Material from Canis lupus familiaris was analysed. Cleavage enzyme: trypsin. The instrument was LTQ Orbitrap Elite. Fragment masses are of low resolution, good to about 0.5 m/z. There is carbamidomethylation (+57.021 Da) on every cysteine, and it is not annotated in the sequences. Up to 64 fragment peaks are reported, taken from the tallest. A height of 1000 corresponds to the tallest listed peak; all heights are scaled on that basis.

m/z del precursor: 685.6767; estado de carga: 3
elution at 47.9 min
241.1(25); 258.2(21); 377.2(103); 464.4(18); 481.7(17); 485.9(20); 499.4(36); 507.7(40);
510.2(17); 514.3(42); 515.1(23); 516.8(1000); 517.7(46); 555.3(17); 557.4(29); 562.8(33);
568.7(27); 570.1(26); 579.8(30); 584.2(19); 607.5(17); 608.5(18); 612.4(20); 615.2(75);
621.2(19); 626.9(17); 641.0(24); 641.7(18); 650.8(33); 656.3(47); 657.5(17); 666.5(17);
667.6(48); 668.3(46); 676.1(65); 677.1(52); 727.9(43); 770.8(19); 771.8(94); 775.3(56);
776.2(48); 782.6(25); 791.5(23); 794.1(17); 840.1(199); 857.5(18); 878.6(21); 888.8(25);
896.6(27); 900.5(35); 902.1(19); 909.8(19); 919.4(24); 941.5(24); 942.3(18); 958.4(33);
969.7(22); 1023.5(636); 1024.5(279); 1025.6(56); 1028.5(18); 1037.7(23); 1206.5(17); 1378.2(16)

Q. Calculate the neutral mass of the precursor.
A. It is 2054.008 Da, since (m/z − 1.00728) × 3 gives that value.

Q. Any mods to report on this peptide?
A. No.

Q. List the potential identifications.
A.
* VREESPLPDTRGPEDTTR | 99%

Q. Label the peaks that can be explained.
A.
377.2 y(3)
514.3 b(4)
516.8 y(9)++
562.8 b(10)++
641.0 b(11)++
727.9 y(13)++
771.8 y(14)++
775.3 y(7)
782.6 b(14)++
840.1 b(15)++
900.5 y(16)++
1023.5 b(9)
1024.5 b(9) isotope